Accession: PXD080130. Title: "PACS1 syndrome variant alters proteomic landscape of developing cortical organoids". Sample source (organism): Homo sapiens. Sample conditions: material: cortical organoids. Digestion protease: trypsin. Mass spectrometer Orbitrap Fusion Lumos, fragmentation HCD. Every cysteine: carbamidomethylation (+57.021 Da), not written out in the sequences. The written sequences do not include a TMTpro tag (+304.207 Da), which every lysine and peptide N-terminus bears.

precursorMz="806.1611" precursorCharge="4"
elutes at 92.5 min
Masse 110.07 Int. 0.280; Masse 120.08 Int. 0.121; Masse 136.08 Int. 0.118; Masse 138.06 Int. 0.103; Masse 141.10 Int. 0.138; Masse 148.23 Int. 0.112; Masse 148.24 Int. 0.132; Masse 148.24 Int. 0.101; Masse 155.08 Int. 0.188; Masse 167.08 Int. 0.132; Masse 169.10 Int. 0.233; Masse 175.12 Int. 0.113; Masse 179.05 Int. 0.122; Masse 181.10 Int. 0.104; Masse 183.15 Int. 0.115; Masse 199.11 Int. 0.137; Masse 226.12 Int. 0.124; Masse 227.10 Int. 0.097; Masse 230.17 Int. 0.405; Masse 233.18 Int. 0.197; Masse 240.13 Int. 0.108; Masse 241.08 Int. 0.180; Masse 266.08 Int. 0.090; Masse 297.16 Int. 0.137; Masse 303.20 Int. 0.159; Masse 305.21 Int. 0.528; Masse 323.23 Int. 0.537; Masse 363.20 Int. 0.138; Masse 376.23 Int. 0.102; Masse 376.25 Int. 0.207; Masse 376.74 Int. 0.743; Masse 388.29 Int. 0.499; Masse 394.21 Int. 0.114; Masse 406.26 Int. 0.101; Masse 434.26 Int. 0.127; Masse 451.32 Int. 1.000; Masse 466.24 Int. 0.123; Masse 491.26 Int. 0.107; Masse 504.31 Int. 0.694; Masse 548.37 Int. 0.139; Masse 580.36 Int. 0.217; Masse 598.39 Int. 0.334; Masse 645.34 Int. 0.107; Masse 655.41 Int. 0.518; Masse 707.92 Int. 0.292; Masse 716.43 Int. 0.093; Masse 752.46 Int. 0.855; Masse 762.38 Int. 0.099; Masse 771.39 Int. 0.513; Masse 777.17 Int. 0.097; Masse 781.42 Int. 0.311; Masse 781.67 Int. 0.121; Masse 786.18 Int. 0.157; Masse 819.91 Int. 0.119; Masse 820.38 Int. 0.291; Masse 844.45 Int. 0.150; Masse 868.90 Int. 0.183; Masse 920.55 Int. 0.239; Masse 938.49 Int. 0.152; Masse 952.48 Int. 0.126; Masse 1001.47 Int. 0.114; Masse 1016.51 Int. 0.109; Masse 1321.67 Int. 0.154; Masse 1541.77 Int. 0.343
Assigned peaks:
451.32  y1 +K
598.39  y2 +F
655.41  y3 +G
752.46  y4 +P
376.74  y4++
920.55  y6 +PA
376.25  b1 +A
504.31  b2 +Q
844.45  b5 +PQD
1321.67  b10
820.38  b12++ +HT[+79.9663]
868.90  b13++ +P
1001.47  b16++ +PPA
1541.77  b12-H3PO4
771.39  b12-H3PO4++
819.91  b13-H3PO4++
952.48  b16-H3PO4++
1016.51  b17-H3PO4++
781.67  precursor-H3PO4++++
141.10  int. PA-CO
155.08  int. PG
169.10  int. PA
181.10  int. TP-H2O
199.11  int. TP
226.12  int. QP
297.16  int. PAQ
363.20  int. PPPA
394.21  int. PPAQ
491.26  int. PPPAQ
110.07  imm. H
120.08  imm. F
305.21  tag ion
Potential peptides:
1. AQPQDSATFAHT[+79.9663]PPPAQATPAPGFK - 0.80
2. AQPQDSAT[+79.9663]FAHTPPPAQATPAPGFK - 0.15
3. AQPQDS[+79.9663]ATFAHTPPPAQATPAPGFK - 0.05
Source protein: Histone-lysine N-methyltransferase SETD1B (SETD1B, Q9UPS6)
Residues: 370-394
Organism: Homo sapiens
Precursor neutral mass: 3220.615 Da